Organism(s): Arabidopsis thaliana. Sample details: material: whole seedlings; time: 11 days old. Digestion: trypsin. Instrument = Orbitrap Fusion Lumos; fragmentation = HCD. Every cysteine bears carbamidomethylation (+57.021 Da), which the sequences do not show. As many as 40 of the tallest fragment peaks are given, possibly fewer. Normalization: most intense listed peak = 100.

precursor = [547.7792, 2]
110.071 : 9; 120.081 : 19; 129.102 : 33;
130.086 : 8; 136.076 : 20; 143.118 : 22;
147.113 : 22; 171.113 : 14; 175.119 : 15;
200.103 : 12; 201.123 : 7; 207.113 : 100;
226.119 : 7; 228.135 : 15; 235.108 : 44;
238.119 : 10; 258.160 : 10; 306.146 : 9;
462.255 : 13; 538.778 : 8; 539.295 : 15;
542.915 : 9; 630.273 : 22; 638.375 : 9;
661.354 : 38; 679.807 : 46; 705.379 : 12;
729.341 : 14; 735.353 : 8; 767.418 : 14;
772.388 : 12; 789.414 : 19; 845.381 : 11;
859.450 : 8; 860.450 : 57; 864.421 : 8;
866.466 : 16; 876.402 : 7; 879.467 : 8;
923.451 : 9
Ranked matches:
* SFAQAQSLDK: confident
Modifications: none
Theoretical neutral mass: 1093.5404 Da
Error: +3.2 ppm
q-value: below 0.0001
Residues whose order the peaks leave open: S1-F2, A5-Q6, S7-D9
Assigned peaks: [(147.11, "y1"), (462.26, "y4"), (661.35, "y6"), (789.41, "y7"), (860.45, "y8"), (235.11, "b2"), (306.15, "b3"), (129.10, "y1-H2O"), (130.09, "y1-NH3"), (772.39, "y7-NH3"), (207.11, "a2"), (538.78, "parent-H2O 2+"), (200.10, "internal AQ"), (201.12, "internal SL"), (120.08, "immonium F")]